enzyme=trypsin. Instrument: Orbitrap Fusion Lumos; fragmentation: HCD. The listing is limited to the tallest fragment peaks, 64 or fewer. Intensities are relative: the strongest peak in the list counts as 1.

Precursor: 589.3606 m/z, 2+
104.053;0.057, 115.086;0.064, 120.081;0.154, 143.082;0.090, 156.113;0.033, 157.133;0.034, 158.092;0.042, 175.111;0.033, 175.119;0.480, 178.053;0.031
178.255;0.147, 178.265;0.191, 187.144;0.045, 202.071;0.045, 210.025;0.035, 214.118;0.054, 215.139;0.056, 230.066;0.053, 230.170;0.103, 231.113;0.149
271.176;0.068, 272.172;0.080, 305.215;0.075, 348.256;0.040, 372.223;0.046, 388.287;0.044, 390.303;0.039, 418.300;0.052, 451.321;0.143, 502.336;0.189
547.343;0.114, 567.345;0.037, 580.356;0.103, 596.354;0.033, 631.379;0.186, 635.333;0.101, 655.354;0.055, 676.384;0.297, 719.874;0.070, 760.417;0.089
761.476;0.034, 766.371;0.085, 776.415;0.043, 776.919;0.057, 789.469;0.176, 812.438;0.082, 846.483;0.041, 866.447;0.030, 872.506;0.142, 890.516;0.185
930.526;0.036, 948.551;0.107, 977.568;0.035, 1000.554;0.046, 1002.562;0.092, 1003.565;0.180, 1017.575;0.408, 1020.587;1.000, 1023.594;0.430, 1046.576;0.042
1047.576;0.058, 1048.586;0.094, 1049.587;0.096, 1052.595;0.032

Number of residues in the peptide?
Its length is 7 residues.

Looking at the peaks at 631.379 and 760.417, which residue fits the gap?
Between the peaks lies a gap of 129.038, matching glutamate (E), for which the residue mass is 129.043.

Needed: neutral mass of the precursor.
Using (m/z − 1.00728) × 2, the mass is 1176.707 Da.

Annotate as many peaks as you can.
158.092	y(1)-NH3
175.119	y(1)
271.176	y(2)-NH3
305.215	cleaved tag
372.223	y(3)-NH3
390.303	a(1)
418.300	b(1)
502.336	y(4)
547.343	b(2)
580.356	precursor-H2O++
631.379	y(5)
676.384	b(3)
760.417	y(6)
761.476	a(4)
789.469	b(4)
872.506	b(5)-H2O
890.516	b(5)

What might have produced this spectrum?
[TMTpro]-LEELTLR (0.99)

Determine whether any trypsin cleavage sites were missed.
None present.